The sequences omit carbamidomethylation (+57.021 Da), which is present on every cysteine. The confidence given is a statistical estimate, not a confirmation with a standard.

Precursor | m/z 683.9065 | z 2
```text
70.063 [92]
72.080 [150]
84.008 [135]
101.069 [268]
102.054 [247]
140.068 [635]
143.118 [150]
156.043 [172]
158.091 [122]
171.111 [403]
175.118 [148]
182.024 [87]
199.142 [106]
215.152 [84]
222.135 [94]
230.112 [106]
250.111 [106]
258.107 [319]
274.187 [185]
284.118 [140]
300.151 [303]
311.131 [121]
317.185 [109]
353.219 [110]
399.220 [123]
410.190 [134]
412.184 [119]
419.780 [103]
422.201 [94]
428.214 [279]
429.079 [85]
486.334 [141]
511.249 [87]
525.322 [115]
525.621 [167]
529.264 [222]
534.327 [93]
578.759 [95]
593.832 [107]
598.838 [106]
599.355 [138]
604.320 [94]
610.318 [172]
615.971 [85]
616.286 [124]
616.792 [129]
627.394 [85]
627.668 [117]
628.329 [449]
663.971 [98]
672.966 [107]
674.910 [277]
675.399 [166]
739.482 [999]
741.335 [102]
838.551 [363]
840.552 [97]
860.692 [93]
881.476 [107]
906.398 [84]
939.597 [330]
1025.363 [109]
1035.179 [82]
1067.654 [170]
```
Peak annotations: y1 +R 175.118, y2 +V 274.187, y4 +IV 486.334, y7 +GPV 739.482, y8 +V 838.551, y8++ 419.780, y9 +T 939.597, y10 +Q 1067.654, y10++ 534.327, b2 +VA 171.111, b3 +E 300.151, b4 +Q 428.214, b5 +T 529.264, b6 +V 628.329, b9 +GPV 881.476, y1-NH3 158.091, y10-H2O++ 525.322, b5-H2O 511.249, b6-H2O 610.318, a2 143.118, parent-H2O++ 674.910, parent-NH3++ 675.399, int. QT 230.112, int. EQ 258.107, int. VGPV 353.219, imm. P 70.063, imm. V 72.080, imm. Q 101.069, imm. E 102.054
Best candidate: VAEQTVGPVIVVR, probability 99%
Formula: C61H107N17O18
Theoretical neutral mass: 1365.7980 Da
Matched intensity: 60%
Cleavages seen: 8 of 12
Protein: Universal stress protein (HFX_6158, I3RAM2)
Neutral mass: 1365.798 Da
Order not fixed by the main ion series: V1-A2, G7-V9, I10-V11

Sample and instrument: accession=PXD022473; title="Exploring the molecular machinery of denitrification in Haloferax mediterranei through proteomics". Species: Haloferax mediterranei ATCC 33500. Experimental condition: strain: R-4 (ATCC 33500); material: membrane fraction (detergent micelles); genotype: wild type; treatment: anaerobic with 50 mM nitrate (denitrifying); time: 6 days anaerobic incubation; medium: 20% salt water with 0.5% yeast extract; extract: Triton X-100 solubilised membrane proteins; method: reversed-phase peptide LC, positive ESI QTOF, Auto MS/MS. The digestion used trypsin. How were the ions fragmented? By CID.